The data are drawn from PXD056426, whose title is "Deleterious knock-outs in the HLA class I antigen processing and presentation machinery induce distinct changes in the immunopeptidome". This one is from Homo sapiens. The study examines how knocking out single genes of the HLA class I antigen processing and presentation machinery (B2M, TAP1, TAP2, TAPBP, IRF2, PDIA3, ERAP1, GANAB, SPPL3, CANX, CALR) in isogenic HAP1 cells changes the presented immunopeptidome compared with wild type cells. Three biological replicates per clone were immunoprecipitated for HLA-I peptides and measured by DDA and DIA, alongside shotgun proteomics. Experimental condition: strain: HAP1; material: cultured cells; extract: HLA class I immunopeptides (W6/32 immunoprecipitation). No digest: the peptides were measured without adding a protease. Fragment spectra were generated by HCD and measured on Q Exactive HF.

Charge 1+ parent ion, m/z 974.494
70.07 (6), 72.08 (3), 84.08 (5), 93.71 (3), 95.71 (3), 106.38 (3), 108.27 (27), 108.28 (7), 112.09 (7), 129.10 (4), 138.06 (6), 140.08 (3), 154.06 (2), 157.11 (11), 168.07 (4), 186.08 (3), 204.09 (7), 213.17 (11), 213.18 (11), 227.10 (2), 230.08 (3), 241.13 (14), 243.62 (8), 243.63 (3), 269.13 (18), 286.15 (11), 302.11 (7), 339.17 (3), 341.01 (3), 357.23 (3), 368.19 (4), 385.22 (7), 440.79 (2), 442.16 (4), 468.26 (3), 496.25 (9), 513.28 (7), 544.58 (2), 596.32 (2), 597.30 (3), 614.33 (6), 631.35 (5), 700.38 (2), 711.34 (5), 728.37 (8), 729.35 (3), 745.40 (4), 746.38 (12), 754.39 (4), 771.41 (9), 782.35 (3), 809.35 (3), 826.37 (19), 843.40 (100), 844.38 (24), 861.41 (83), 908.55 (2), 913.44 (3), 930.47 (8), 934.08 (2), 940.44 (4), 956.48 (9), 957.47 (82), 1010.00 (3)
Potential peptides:
1. REVQTNDL | high
Modified residues: none | Elemental formula: C39H67N13O16 | Backbone bonds with an ion: 6 of 7 | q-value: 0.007 | From protein: Small ribosomal subunit protein eS1 (RPS3A, P61247) | Residues: 174-181 | Residues whose order the peaks leave open: R1-E2
Annotation: immonium V (72.08) | immonium R-NH3 (112.09) | internal ND (230.08) | b2 (286.15) | a3 (357.23) | b3 (385.22) | b4-NH3 (496.25) | b4 (513.28) | b5-H2O (596.32) | b5-NH3 (597.30) | b5 (614.33) | a6 (700.38) | b6-NH3 (711.34) | b6 (728.37) | b7-NH3 (826.37) | b7 (843.40) | parent-H2O (956.48) | parent-NH3 (957.47)